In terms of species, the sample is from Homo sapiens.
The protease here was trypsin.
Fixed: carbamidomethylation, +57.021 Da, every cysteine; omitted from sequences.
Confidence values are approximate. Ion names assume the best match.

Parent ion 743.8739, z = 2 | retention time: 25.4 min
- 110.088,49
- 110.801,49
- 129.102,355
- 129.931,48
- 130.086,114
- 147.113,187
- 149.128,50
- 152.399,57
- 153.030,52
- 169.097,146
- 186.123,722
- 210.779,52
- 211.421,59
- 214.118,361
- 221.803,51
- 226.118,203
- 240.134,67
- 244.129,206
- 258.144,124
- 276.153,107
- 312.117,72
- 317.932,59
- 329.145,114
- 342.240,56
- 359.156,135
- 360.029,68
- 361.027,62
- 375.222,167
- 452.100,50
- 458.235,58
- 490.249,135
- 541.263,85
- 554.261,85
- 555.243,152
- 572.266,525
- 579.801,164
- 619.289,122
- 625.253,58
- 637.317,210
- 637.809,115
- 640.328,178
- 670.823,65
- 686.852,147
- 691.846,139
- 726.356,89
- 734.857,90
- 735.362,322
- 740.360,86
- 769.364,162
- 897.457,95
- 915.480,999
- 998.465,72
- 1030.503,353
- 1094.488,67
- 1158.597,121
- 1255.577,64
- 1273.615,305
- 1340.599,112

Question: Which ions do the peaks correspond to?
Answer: 129.10: y1-H2O, 130.09: y1-NH3, 147.11: y1, 169.10: internal PA, 186.12: a2, 214.12: b2, 244.13: internal DK, 258.14: y2-H2O, 276.15: y2, 312.12: b3-NH3, 329.15: b3, 359.16: internal DKD, 375.22: y3, 458.24: y8 2+, 490.25: y4, 541.26: internal PAKED, 554.26: b5-H2O, 555.24: b5-NH3, 572.27: b5, 579.80: y10 2+, 619.29: y5, 637.32: y11 2+, 640.33: internal PAKEDV, 670.82: b12 2+, 686.85: y12 2+, 734.86: precursor-H2O 2+, 735.36: precursor-NH3 2+, 740.36: b7, 897.46: y8-H2O, 915.48: y8, 1030.50: y9, 1158.60: y10, 1273.62: y11

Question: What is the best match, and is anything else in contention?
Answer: NVDKDPAKEDVEK
Assignment confidence: 99%
Next best: none found

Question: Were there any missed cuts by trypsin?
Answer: Yes: after K4 and K8 (2 in all).